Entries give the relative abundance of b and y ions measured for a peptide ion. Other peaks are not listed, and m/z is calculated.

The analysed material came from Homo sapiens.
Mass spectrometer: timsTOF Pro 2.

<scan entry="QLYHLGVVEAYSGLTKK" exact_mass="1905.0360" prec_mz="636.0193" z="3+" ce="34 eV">
<mz>275.208 356.692 376.255 398.732 405.213 406.227 455.761 489.340 520.282 542.272 546.361 548.306 555.801 633.393 637.332 655.356 680.848 709.359 712.378 796.456 811.446 832.954 867.493 910.515 996.536 1039.557 1095.604 1110.594 1251.694</mz>
<I>43.8 43.8 31.1 49.3 28.3 54.8 51.1 40.6 24.2 13.2 75.3 50.7 33.3 100.0 23.3 26.5 30.1 43.8 27.4 99.1 44.8 23.7 38.4 40.2 28.8 30.1 33.3 70.3 47.0</I>
<ann>"y2" "b6 2+" "y3" "y7 2+" "b3" "b7 2+" "b8 2+" "y4" "b9 2+" "b4" "y5" "y10 2+" "b10 2+" "y6" "b11 2+" "b5" "b12 2+" "b13 2+" "b6" "y7" "b7" "y15 2+" "y8" "b8" "y9" "b9" "y10" "b10" "y12"</ann>
</scan>

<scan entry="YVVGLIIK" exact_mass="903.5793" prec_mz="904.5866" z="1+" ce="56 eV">
<mz>373.281 419.229 486.365 532.313 543.386 642.455 645.397 758.481</mz>
<I>88.0 100.0 46.6 85.7 29.3 91.0 65.4 30.8</I>
<ann>"y3" "b4" "y4" "b5" "y5" "y6" "b6" "b7"</ann>
</scan>

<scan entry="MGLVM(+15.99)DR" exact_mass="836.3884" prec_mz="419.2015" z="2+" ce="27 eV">
<mz>290.146 302.153 437.181 536.250 649.334 706.355</mz>
<I>27.4 14.7 14.3 39.7 40.1 100.0</I>
<ann>"y2" "b3" "y3" "y4" "y5" "y6"</ann>
</scan>

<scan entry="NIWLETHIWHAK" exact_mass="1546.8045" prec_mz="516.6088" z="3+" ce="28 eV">
<mz>355.209 511.264 567.806 654.372 660.846 791.431 892.479 1021.521 1134.605</mz>
<I>67.5 35.1 100.0 62.3 83.3 4.7 31.9 22.0 10.5</I>
<ann>"y3" "y8 2+" "y9 2+" "y5" "y10 2+" "y6" "y7" "y8" "y9"</ann>
</scan>

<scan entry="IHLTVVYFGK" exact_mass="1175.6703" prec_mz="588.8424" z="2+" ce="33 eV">
<mz>251.150 351.203 364.234 514.266 564.350 613.334 663.419 712.403 813.451 926.535 973.551 1030.572 1063.594</mz>
<I>37.0 45.0 100.0 48.7 44.4 36.5 46.6 23.8 79.3 39.7 29.1 10.1 31.2</I>
<ann>"b2" "y3" "b3" "y4" "b5" "y5" "b6" "y6" "y7" "y8" "b8" "b9" "y9"</ann>
</scan>

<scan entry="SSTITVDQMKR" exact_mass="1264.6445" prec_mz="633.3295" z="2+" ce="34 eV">
<mz>276.119 303.214 389.203 434.254 490.251 562.313 589.319 677.340 776.408 832.405 877.456 990.540 1091.588</mz>
<I>56.3 60.4 43.1 72.4 47.1 37.9 30.5 85.6 100.0 28.1 93.7 35.1 31.0</I>
<ann>"b3" "y2" "b4" "y3" "b5" "y4" "b6" "y5" "y6" "b8" "y7" "y8" "y9"</ann>
</scan>

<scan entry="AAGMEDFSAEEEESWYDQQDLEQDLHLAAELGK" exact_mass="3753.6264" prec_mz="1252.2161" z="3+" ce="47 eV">
<mz>517.298 575.213 662.349 722.281 809.313 840.434 880.351 961.976 1009.393 1136.548 1138.436 1267.478 1309.106 1373.628 1436.774 1473.667 1517.183 1590.718 1655.194 1669.632</mz>
<I>5.4 22.8 57.1 36.6 22.3 17.0 25.9 46.0 35.7 51.3 9.8 100.0 39.7 54.4 4.0 33.9 33.5 43.3 47.8 24.5</I>
<ann>"y5" "b6" "y12 2+" "b7" "b8" "y15 2+" "b9" "y17 2+" "b10" "y19 2+" "b11" "b12" "y22 2+" "y23 2+" "y13" "y25 2+" "y26 2+" "y27 2+" "b29 2+" "b15"</ann>
</scan>

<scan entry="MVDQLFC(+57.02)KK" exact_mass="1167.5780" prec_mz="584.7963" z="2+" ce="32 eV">
<mz>346.143 435.238 582.307 587.286 695.391 823.449 938.476 1037.545</mz>
<I>29.8 33.5 40.5 51.2 33.1 33.1 100.0 26.9</I>
<ann>"b3" "y3" "y4" "b5" "y5" "y6" "y7" "y8"</ann>
</scan>